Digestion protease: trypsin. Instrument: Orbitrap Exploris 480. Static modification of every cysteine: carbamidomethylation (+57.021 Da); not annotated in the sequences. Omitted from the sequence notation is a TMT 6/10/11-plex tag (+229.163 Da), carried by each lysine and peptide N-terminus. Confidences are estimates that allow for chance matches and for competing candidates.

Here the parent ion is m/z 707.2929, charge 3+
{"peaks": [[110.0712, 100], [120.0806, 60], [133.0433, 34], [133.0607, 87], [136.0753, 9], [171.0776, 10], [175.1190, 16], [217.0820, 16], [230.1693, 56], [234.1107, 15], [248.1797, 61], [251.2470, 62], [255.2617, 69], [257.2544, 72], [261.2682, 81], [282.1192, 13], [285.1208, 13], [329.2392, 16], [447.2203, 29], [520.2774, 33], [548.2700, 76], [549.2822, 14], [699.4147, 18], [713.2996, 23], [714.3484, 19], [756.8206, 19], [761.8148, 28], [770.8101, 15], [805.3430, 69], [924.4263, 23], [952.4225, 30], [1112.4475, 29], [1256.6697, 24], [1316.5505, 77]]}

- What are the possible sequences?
  GCTPCFCFGHSSVCTN [firm, 99%]

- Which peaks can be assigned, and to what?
  imm(H): 110.0712
imm(F): 120.0806
imm(C(cam)): 133.0433
y1: 133.0607
y2-NH3: 217.0820
intact tag: 230.1693
y2: 234.1107
internal GHS: 282.1192
b2: 447.2203
a3: 520.2774
b3: 548.2700
b11-H2O^2: 761.8148
b11^2: 770.8101
b5: 805.3430
a6: 924.4263
b6: 952.4225
b7: 1112.4475
b9: 1316.5505